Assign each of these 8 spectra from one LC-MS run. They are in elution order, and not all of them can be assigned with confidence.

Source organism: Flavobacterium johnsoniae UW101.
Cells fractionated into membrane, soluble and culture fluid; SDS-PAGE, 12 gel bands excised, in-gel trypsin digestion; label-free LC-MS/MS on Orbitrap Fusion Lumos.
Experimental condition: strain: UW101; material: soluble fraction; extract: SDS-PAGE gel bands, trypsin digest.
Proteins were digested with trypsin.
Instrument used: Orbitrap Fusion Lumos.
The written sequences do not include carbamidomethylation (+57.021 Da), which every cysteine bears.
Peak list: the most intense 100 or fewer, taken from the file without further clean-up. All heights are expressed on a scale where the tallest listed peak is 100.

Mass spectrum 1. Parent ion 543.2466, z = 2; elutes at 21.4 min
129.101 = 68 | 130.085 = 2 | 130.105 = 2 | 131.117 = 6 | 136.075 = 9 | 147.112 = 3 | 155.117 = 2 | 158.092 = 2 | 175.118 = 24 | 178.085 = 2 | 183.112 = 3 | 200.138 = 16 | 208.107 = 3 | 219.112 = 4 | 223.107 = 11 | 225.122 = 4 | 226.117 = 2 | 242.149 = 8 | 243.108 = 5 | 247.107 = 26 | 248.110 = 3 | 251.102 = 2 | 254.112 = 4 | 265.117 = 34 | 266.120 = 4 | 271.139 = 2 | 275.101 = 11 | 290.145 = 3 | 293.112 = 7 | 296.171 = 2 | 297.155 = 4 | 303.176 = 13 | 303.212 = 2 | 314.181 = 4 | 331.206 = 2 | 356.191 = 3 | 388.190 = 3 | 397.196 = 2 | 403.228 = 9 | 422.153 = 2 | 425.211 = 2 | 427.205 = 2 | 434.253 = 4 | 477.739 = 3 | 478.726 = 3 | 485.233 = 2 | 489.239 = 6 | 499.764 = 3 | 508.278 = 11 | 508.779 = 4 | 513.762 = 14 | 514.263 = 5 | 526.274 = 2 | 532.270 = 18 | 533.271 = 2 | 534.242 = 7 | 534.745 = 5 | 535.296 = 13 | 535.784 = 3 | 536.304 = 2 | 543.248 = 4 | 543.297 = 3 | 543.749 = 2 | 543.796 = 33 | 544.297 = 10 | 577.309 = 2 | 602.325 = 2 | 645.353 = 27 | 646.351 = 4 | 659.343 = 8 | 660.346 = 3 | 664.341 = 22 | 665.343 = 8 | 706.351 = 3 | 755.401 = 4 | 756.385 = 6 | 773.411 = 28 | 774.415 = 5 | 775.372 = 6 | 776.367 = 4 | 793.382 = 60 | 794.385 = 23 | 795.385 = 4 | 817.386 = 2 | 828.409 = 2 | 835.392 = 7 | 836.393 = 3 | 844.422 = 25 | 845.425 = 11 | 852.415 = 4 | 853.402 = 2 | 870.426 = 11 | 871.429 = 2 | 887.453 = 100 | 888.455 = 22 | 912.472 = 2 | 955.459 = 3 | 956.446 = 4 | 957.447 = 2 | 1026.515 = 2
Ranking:
1. EYSEE(+14.02)MKR, probability 85%
2. other, probability 15%
Assigned peaks: y6 at 793.382, a2 at 265.117, y1 at 175.118, y6 13C at 794.385, b2-H2O at 275.101, imm. Y at 136.075, prec-H2O^2+ at 534.242, b2 at 293.112, y6-H2O at 775.372, prec-H2O^2+ 13C at 534.745, y7 at 956.446, y6 13C2 at 795.385, prec^2+ at 543.248, a2 13C at 266.120, y3 at 434.253, y7^2+ at 478.726, y5 at 706.351, y6-H2O^2+ at 388.190, prec^2+ 13C at 543.749, y4 at 577.309, y2 at 303.212, y6^2+ at 397.196, y7 13C at 957.447, y1-NH3 at 158.092

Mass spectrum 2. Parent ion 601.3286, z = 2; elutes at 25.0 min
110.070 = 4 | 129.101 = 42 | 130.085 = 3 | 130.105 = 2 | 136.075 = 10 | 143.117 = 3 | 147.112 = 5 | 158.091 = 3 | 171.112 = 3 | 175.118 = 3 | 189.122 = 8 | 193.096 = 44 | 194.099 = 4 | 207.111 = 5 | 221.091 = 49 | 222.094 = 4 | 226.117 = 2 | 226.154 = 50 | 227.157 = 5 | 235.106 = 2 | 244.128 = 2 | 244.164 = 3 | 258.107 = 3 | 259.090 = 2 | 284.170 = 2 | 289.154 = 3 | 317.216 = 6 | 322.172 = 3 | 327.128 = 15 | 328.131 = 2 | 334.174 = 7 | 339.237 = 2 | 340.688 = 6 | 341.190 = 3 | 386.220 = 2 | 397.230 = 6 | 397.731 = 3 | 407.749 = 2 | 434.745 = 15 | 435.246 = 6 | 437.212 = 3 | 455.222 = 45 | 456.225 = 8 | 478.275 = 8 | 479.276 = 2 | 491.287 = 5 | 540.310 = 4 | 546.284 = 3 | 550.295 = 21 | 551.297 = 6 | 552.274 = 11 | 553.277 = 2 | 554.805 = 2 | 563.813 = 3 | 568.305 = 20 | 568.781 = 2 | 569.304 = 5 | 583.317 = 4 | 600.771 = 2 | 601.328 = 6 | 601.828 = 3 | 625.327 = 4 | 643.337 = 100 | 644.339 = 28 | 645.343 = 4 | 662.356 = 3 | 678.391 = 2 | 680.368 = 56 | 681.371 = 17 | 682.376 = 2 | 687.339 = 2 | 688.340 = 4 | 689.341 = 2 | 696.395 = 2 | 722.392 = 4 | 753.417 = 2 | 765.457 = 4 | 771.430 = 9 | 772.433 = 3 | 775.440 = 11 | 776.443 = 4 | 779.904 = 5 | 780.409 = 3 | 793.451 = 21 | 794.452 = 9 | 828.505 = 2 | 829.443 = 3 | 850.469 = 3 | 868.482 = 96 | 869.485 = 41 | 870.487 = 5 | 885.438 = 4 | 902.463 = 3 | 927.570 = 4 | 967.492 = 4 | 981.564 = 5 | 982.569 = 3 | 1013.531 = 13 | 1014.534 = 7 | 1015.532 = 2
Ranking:
1. GYIPKPGGDKIG, probability 99%
Assigned peaks: y7 at 643.337, y9 at 868.482, PK internal at 226.154, b2 at 221.091, PGGDK internal at 455.222, a2 at 193.096, y9 13C at 869.485, y7 13C at 644.339, PGGDKI internal at 568.305, PGGD internal at 327.128, y9^2+ at 434.745, b10 at 1013.531, PKPGGD internal at 552.274, imm. Y at 136.075, y8 at 771.430, y2 at 189.122, PGGDK internal 13C at 456.225, b3 at 334.174, b10 13C at 1014.534, y9^2+ 13C at 435.246, prec^2+ at 601.328, y3 at 317.216, y10 at 981.564, PK internal 13C at 227.157, PGGDKI internal 13C at 569.304, y10^2+ at 491.287, y9 13C2 at 870.487, a2 13C at 194.099, y7 13C2 at 645.343, b2 13C at 222.094, b9 at 885.438, y7-H2O at 625.327, y7^2+ at 322.172, y6 at 546.284, y2-H2O at 171.112, y9-H2O at 850.469, b11^2+ at 563.813, y10 13C at 982.569, prec^2+ 13C at 601.828, y8 13C at 772.433, DK internal at 244.128, y8-H2O at 753.417, y8^2+ at 386.220, IPK internal at 339.237, b11-H2O^2+ at 554.805, PKPGGD internal 13C at 553.277, PGGD internal 13C at 328.131, b10 13C2 at 1015.532

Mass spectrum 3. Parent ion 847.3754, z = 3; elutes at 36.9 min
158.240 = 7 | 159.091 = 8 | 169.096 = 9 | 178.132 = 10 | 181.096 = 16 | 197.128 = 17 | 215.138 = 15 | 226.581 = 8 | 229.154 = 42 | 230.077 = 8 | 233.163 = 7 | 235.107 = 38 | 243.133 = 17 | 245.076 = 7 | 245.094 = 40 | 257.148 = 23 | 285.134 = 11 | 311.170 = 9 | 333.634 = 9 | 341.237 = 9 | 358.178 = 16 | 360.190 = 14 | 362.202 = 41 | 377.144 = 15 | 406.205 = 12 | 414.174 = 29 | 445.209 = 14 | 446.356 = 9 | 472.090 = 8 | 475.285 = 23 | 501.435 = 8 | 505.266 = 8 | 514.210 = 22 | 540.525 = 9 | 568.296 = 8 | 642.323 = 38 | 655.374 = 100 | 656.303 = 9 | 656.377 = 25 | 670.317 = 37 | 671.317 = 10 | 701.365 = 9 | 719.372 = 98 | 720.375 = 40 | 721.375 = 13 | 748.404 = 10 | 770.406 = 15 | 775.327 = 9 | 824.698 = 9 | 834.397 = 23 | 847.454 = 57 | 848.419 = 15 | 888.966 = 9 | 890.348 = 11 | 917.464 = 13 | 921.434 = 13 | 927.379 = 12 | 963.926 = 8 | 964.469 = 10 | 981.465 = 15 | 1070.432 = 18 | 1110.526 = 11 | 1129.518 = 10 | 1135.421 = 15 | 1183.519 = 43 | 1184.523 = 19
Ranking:
1. IE(+14.02)EFHPATEDFNDFDPM(+15.99)LSQK, probability 20%
2. IEE(+14.02)FHPATEDFNDFDPM(+15.99)LSQK, probability 20%
3. other, probability 60%
The fragments leave the site open.
Assigned peaks (best match): y6-CH4SO at 655.374, y6 at 719.372, b10 at 1183.519, a2 at 229.154, y3 at 362.202, y6 13C at 720.375, a5 at 642.323, b5 at 670.317, EFH internal at 414.174, y6-CH4SO 13C at 656.377, y7 at 834.397, b2 at 257.148, y4 at 475.285, PATED internal at 514.210, b10 13C at 1184.523, PM(+15.99)L internal at 358.178, y7-CH4SO at 770.406, y8 at 981.465, DFN internal at 377.144, PM(+15.99)LS internal at 445.209, y6^2+ at 360.190, y6 13C2 at 721.375, b8-H2O at 921.434, y8-CH4SO at 917.464, b5 13C at 671.317, y6-H2O at 701.365

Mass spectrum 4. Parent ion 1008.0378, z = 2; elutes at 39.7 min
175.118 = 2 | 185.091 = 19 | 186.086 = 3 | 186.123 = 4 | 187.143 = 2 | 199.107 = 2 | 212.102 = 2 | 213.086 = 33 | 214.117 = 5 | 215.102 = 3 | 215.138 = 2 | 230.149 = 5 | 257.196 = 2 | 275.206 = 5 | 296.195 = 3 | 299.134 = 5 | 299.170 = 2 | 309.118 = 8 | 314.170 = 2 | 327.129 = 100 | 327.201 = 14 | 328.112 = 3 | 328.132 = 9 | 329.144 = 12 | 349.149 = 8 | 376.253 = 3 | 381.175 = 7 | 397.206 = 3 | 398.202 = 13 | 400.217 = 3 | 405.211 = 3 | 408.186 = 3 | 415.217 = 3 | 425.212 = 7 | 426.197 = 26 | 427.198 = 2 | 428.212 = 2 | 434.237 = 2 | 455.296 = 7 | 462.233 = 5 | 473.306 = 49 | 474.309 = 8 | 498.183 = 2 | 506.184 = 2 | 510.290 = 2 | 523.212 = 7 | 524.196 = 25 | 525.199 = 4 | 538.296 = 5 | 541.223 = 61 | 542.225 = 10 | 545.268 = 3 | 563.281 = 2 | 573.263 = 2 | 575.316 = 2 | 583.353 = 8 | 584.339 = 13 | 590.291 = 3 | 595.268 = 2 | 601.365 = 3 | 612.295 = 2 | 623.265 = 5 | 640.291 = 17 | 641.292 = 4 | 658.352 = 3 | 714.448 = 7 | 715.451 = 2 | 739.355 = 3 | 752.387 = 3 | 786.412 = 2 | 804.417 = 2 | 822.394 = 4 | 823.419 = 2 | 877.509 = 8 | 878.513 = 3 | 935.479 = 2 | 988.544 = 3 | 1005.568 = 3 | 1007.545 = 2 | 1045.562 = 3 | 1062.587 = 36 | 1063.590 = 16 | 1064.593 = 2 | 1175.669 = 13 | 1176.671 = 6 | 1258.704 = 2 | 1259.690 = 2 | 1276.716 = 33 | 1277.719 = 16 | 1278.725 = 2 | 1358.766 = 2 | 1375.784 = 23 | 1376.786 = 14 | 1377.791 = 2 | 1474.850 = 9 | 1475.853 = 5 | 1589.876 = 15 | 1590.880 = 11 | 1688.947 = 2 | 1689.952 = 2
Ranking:
1. (+26.02)-DANVDVVTIGQYLQPTKK, probability 80%
2. other, probability 20%
Assigned peaks: b3 at 327.129, b5 at 541.223, y4 at 473.306, y9 at 1062.587, b2 at 213.086, y11 at 1276.716, b4 at 426.197, b5-NH3 at 524.196, y12 at 1375.784, a2 at 185.091, b6 at 640.291, y11 13C at 1277.719, y9 13C at 1063.590, y14 at 1589.876, y12 13C at 1376.786, PTK internal at 327.201, y5-NH3 at 584.339, a4 at 398.202, y10 at 1175.669, NVD internal at 329.144, y14 13C at 1590.880, b5 13C at 542.225, b3 13C at 328.132, y13 at 1474.850, y7 at 877.509, y4 13C at 474.309, b3-H2O at 309.118, GQY internal at 349.149, y5-H2O at 583.353, y6 at 714.448, y4-H2O at 455.296, b5-H2O at 523.212, y10 13C at 1176.671, a3 at 299.134, y2 at 275.206, IGQY internal at 462.233, TK internal at 230.149, y13 13C at 1475.853, NV internal at 214.117, b6-NH3 at 623.265, NV-CO internal at 186.123, b6 13C at 641.292, b8-H2O at 822.394, b5-NH3 13C at 525.199, y5 at 601.365, y7 13C at 878.513, QYL internal at 405.211, y8 at 1005.568, AN internal at 186.086, y9-NH3 at 1045.562, y8-NH3 at 988.544, DVVT internal at 415.217, TIGQ internal at 400.217, b7 at 739.355, VD internal at 215.102, y3 at 376.253, b4-H2O at 408.186, y12-NH3 at 1358.766, IGQ internal at 299.170, y11-NH3 at 1259.690, NVDV internal at 428.212, a6 at 612.295, PT internal at 199.107, y15 at 1688.947, y15 13C at 1689.952, y11-H2O at 1258.704, VDV internal at 314.170, b4 13C at 427.198, b9-H2O at 935.479, TI-CO internal at 187.143, y2-H2O at 257.196, y9 13C2 at 1064.593, y11 13C2 at 1278.725, y6 13C at 715.451, y12 13C2 at 1377.791, TI internal at 215.138

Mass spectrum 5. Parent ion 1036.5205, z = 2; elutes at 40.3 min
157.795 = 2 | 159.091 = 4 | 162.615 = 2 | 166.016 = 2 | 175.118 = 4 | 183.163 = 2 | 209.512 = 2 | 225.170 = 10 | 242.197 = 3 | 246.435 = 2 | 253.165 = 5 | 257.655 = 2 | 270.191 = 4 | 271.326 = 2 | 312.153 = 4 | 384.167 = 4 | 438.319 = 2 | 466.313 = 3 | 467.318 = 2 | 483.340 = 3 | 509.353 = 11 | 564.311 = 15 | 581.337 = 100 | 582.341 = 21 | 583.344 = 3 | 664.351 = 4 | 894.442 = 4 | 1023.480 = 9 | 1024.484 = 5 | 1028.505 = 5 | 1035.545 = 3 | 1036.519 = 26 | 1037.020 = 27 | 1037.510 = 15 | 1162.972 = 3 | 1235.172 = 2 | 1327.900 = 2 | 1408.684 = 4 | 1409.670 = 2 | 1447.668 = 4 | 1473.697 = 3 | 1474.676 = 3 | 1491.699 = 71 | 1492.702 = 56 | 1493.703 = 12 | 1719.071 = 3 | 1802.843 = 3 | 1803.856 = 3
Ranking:
1. RLPVDPE(+14.02)IDETEVFWGR, probability 35%
2. other, probability 65%
Assigned peaks: b5 at 581.337, y12 at 1491.699, y12 13C at 1492.702, prec^2+ 13C at 1037.020, prec^2+ at 1036.519, b5 13C at 582.341, b5-NH3 at 564.311, y12 13C2 at 1493.703, y8 at 1023.480, y8 13C at 1024.484, b2-NH3 at 253.165, y1 at 175.118, PVD internal at 312.153, y7 at 894.442, b2 at 270.191, y5 at 664.351, imm. W at 159.091, b12 at 1408.684, y15 at 1802.843, b4 at 466.313, y12-H2O at 1473.697, y15 13C at 1803.856, y12-NH3 at 1474.676, b5 13C2 at 583.344, a2 at 242.197, a4 at 438.319

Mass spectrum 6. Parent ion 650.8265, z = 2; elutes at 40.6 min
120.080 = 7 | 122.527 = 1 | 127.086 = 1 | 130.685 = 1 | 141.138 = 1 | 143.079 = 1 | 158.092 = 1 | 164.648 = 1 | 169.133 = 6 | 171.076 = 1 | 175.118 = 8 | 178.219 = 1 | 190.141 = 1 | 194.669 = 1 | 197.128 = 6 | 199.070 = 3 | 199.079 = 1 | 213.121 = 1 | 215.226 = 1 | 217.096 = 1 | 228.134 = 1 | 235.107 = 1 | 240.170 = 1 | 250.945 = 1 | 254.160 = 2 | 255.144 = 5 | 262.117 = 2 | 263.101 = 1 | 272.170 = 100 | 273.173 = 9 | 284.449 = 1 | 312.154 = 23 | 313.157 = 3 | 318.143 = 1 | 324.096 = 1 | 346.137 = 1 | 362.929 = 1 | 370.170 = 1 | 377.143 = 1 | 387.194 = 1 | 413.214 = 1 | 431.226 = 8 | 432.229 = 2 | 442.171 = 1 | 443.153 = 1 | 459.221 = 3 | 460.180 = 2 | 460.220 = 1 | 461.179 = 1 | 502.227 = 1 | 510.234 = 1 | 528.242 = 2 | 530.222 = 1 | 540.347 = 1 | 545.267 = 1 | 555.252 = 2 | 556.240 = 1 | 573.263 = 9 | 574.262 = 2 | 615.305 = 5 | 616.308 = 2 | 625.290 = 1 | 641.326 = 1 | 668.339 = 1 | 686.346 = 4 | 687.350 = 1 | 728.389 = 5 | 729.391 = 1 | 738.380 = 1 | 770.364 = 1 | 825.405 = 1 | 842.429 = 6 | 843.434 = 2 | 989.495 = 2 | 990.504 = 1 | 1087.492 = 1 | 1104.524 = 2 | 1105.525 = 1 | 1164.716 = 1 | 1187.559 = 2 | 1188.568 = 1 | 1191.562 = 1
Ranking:
1. (+26.02)-LGDFNLEVDPR, probability 75%
2. other, probability 25%
Assigned peaks: y2 at 272.170, b3 at 312.154, b5 at 573.263, y2 13C at 273.173, a4 at 431.226, y1 at 175.118, imm. F at 120.080, b2 at 197.128, a2 at 169.133, y7 at 842.429, y5 at 615.305, y6 at 728.389, y2-NH3 at 255.144, b6 at 686.346, b4 at 459.221, b3 13C at 313.157, y8 at 989.495, y9 at 1104.524, y2-H2O at 254.160, b5 13C at 574.262, y7 13C at 843.434, a4 13C at 432.229, FN internal at 262.117, y5 13C at 616.308, b5-H2O at 555.252, y7-NH3 at 825.405, b5-NH3 at 556.240, NL internal at 228.134, y8 13C at 990.504, a5 at 545.267, y6 13C at 729.391, y9 13C at 1105.525, b6 13C at 687.350, y3-NH3 at 370.170, y9-NH3 at 1087.492, b6-H2O at 668.339, y3 at 387.194, b4 13C at 460.220, DF-CO internal at 235.107, y1-NH3 at 158.092, DFN internal at 377.143, DF internal at 263.101

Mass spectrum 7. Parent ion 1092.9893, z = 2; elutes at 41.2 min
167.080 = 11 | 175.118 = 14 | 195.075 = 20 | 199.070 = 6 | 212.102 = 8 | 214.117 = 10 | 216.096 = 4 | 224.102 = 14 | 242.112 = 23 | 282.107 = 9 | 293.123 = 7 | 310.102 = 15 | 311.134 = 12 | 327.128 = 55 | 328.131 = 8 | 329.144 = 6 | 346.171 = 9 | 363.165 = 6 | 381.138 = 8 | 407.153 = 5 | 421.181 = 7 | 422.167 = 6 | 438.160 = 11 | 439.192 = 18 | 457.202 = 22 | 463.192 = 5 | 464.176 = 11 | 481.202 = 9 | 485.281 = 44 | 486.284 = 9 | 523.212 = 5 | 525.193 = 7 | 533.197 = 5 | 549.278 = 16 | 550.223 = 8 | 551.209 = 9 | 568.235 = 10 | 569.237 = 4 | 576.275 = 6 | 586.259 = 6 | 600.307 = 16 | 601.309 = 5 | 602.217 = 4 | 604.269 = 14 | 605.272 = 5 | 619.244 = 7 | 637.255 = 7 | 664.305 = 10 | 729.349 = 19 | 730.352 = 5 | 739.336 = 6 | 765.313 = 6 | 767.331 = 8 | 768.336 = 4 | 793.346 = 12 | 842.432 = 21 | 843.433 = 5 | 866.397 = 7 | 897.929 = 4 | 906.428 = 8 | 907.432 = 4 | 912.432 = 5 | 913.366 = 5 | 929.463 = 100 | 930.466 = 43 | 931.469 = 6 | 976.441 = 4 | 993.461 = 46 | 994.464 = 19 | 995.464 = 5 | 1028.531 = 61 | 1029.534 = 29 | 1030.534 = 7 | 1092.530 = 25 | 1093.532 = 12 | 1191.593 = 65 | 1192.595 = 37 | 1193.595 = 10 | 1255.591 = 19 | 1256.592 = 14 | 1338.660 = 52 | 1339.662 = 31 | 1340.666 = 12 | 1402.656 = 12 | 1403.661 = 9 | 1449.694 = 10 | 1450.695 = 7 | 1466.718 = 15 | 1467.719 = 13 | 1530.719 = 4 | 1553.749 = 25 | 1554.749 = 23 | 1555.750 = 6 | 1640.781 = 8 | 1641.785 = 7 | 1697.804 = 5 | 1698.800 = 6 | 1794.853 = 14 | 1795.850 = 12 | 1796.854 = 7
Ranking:
1. (+26.02)-QGDPGSSQFYVSLEDNLM(+15.99)R, probability 85%
2. other, probability 15%
Assigned peaks: y8-CH4SO at 929.463, y10-CH4SO at 1191.593, y9-CH4SO at 1028.531, b3 at 327.128, y11-CH4SO at 1338.660, y8 at 993.461, y4-CH4SO at 485.281, y8-CH4SO 13C at 930.466, y10-CH4SO 13C at 1192.595, y11-CH4SO 13C at 1339.662, y9-CH4SO 13C at 1029.534, y13-CH4SO at 1553.749, PGS internal at 242.112, y13-CH4SO 13C at 1554.749, PGSSQ internal at 457.202, y7-CH4SO at 842.432, b2-NH3 at 195.075, y6-CH4SO at 729.349, y8 13C at 994.464, y10 at 1255.591, QFY internal at 439.192, y5-CH4SO at 600.307, y4 at 549.278, b3-NH3 at 310.102, y12-CH4SO at 1466.718, y1 at 175.118, PGSSQF internal at 604.269, PGS-H2O internal at 224.102, y10 13C at 1256.592, y16-CH4SO at 1794.853, y12-CH4SO 13C at 1467.719, y11-CH4SO 13C2 at 1340.666, y11 at 1402.656, y16-CH4SO 13C at 1795.850, y6 at 793.346, b5-NH3 at 464.176, y10-CH4SO 13C2 at 1193.595, y5 at 664.305, b6 at 568.235, y4-CH4SO 13C at 486.284, y11 13C at 1403.661, b5 at 481.202, b6-NH3 at 551.209, b6-H2O at 550.223, y14-CH4SO at 1640.781, b3 13C at 328.131, y7 at 906.428, b2 at 212.102, y16-CH4SO 13C2 at 1796.854, b7-H2O at 637.255, y14-CH4SO 13C at 1641.785, y9-CH4SO 13C2 at 1030.534, SQF internal at 363.165, y8-CH4SO 13C2 at 931.469, y15-CH4SO 13C at 1698.800, y13-CH4SO 13C2 at 1555.750, PGSS internal at 329.144, b8-H2O at 765.313, y7-CH4SO 13C at 843.433, PGSSQF internal 13C at 605.272, y6-CH4SO 13C at 730.352, b5-H2O at 463.192, y15-CH4SO at 1697.804, y5-CH4SO 13C at 601.309, y8 13C2 at 995.464, b4-NH3 at 407.153, b9-NH3 at 913.366, y12 at 1530.719, y7 13C at 907.432, y8-NH3 at 976.441, b6 13C at 569.237

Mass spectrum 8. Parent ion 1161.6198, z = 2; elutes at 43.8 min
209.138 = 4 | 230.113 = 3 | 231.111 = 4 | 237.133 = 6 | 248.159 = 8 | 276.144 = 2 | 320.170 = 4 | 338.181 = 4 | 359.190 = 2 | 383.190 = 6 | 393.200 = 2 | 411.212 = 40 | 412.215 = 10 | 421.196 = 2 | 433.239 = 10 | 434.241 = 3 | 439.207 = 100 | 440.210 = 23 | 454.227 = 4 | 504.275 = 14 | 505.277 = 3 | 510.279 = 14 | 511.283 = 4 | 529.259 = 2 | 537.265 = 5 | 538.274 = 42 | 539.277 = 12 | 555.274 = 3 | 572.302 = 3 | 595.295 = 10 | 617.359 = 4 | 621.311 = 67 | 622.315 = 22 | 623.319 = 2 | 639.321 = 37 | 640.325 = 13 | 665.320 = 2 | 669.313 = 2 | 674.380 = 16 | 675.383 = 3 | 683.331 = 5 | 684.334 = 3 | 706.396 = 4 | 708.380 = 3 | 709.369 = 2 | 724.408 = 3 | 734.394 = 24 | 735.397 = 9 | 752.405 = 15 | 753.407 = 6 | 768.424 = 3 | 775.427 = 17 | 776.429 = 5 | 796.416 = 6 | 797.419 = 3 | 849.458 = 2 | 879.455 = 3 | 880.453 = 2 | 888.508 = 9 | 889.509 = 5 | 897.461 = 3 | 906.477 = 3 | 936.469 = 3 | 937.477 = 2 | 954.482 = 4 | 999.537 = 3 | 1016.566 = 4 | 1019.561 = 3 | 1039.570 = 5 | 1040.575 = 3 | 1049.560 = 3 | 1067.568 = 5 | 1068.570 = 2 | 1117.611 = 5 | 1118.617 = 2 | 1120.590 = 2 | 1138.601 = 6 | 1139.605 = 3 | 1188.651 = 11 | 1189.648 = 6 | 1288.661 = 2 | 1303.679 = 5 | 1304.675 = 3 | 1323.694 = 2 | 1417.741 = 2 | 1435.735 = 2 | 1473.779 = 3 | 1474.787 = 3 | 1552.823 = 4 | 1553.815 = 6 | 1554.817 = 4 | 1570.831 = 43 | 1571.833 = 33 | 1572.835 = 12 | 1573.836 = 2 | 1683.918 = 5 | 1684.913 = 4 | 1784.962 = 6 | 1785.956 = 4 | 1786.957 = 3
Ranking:
1. (+26.02)-FGAHVTLPGIDATQLTGLAGQTK, probability 90%
Assigned peaks: b4 at 439.207, b6-H2O at 621.311, y16 at 1570.831, b5 at 538.274, a4 at 411.212, b6 at 639.321, y16 13C at 1571.833, b7-H2O at 734.394, b4 13C at 440.210, b6-H2O 13C at 622.315, y8 at 775.427, y7 at 674.380, b7 at 752.405, a5 at 510.279, y5 at 504.275, b6 13C at 640.325, b5 13C at 539.277, y16 13C2 at 1572.835, y12 at 1188.651, y4 at 433.239, a4 13C at 412.215, y9 at 888.508, b7-H2O 13C at 735.397, y2 at 248.159, b7 13C at 753.407, y18 at 1784.962, PGID internal at 383.190, y12 13C at 1189.648, y16-NH3 at 1553.815, HV internal at 237.133, y11 at 1117.611, y8 13C at 776.429, y9 13C at 889.509, y13 at 1303.679, y17 at 1683.918, a5 13C at 511.283, y6 at 617.359, HV-CO internal at 209.138, y17 13C at 1684.913, y16-NH3 13C at 1554.817, y16-H2O at 1552.823, PGIDA internal at 454.227, y10 at 1016.566, y18 13C at 1785.956, HVT internal at 338.181, HVT-H2O internal at 320.170, b2 at 231.111, y15 at 1473.779, y18 13C2 at 1786.957, a7 at 724.408, y7 13C at 675.383, y13 13C at 1304.675, b9 at 906.477, b10 at 1019.561, y10-NH3 at 999.537, y15 13C at 1474.787, y4 13C at 434.241, y5 13C at 505.277, TQ internal at 230.113, PGIDAT internal at 555.274, b4-H2O at 421.196, y16 13C3 at 1573.836, y3-NH3 at 359.190, b13-H2O at 1288.661, b8 at 849.458, y11 13C at 1118.617, b6-H2O 13C2 at 623.319